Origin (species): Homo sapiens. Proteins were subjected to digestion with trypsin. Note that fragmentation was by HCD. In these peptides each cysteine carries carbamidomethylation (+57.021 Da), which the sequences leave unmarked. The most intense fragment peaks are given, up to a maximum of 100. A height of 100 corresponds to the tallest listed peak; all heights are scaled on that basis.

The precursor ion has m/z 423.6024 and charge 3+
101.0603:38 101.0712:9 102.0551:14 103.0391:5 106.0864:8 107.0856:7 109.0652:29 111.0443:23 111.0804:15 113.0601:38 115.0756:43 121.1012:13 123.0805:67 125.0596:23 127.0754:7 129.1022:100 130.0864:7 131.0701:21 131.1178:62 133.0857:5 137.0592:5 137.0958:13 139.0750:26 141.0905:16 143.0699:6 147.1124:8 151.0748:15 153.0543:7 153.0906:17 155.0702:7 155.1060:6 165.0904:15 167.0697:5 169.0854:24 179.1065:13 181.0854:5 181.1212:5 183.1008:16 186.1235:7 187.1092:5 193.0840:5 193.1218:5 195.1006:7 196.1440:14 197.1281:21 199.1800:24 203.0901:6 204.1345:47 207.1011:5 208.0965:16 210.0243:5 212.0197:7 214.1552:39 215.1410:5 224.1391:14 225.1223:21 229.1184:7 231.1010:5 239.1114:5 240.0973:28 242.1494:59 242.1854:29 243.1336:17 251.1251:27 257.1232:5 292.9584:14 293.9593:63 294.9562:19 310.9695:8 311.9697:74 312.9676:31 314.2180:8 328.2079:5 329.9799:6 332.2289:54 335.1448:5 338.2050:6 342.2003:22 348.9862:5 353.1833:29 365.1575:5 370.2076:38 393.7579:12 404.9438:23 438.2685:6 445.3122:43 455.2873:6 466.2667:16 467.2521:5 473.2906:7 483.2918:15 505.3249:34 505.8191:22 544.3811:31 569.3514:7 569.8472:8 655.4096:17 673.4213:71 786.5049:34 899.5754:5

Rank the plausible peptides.
LQQLIEVLKGK
Match confidence: 99%

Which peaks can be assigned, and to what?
{"101.0712": "immonium Q", "102.0551": "immonium E", "129.1022": "y(1)-H2O", "130.0864": "y(1)-NH3", "147.1124": "y(1)", "186.1235": "y(2)-H2O", "187.1092": "y(2)-NH3", "204.1345": "y(2)", "214.1552": "a(2)", "224.1391": "b(2)-H2O", "225.1223": "b(2)-NH3", "242.1494": "b(2)", "314.2180": "y(3)-H2O", "328.2079": "y(6)-H2O^2+", "332.2289": "y(3)", "342.2003": "internal IEV", "353.1833": "b(3)-NH3", "370.2076": "b(3)", "393.7579": "y(7)^2+", "445.3122": "y(4)", "455.2873": "internal LIEV", "466.2667": "b(4)-NH3", "483.2918": "b(4)", "505.3249": "y(9)-H2O^2+", "505.8191": "y(9)-NH3^2+", "544.3811": "y(5)", "569.3514": "y(10)-H2O^2+", "569.8472": "y(10)-NH3^2+", "655.4096": "y(6)-H2O", "673.4213": "y(6)", "786.5049": "y(7)"}

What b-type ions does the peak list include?
b2, b3 and b4.